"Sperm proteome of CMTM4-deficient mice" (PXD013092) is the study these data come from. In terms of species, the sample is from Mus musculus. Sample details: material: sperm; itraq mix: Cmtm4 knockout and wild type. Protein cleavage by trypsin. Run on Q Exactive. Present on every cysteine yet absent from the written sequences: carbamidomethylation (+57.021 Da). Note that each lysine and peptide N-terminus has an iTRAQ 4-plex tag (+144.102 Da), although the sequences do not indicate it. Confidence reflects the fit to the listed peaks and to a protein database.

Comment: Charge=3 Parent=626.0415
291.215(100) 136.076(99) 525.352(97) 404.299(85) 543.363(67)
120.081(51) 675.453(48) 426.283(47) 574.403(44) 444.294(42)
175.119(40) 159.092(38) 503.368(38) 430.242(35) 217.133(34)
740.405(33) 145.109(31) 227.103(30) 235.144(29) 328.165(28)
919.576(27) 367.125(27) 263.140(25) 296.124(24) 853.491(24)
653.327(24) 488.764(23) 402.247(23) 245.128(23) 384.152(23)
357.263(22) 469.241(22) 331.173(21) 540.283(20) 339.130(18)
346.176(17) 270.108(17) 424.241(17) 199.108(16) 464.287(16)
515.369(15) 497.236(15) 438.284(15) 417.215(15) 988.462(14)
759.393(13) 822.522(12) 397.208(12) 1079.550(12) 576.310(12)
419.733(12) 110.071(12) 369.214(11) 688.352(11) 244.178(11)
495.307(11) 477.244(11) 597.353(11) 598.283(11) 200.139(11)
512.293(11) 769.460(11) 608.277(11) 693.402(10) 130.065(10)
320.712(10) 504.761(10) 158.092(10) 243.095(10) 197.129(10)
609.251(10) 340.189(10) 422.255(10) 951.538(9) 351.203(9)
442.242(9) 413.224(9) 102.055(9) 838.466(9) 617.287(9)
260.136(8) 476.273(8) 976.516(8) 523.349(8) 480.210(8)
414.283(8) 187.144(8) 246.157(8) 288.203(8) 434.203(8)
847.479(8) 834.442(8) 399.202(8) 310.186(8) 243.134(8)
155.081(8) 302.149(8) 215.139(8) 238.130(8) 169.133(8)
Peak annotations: 291.215 is y1 +K, 404.299 is y2 +L, 503.368 is y3 +V, 574.403 is y4 +A, 675.453 is y5 +T, 822.522 is y6 +F, 919.576 is y7 +P, 244.178 is b1 +V, 357.263 is b2 +L, 444.294 is b3 +S, 543.363 is b4 +V, 769.460 is b6 +PE, 426.283 is b3-H2O, 525.352 is b4-H2O, 515.369 is a4, 328.165 is internal-TPF-H2O, 346.176 is internal-TPF, 417.215 is internal-PFTA, 102.055 is Imm-E, 120.081 is Imm-F, 145.109 is whole tag
Top hit: VLSVPESTPFTAVLK
Confidence: very strong
Modified residues: only the fixed ones | Monoisotopic mass: 1875.0961 Da | Precursor mass error: +3.5 ppm | Matched intensity: 40% | Source protein: Ubiquitin-fold modifier 1 (Ufm1, P61961) | Position in protein: 20-34 | Protein's organism: Mus musculus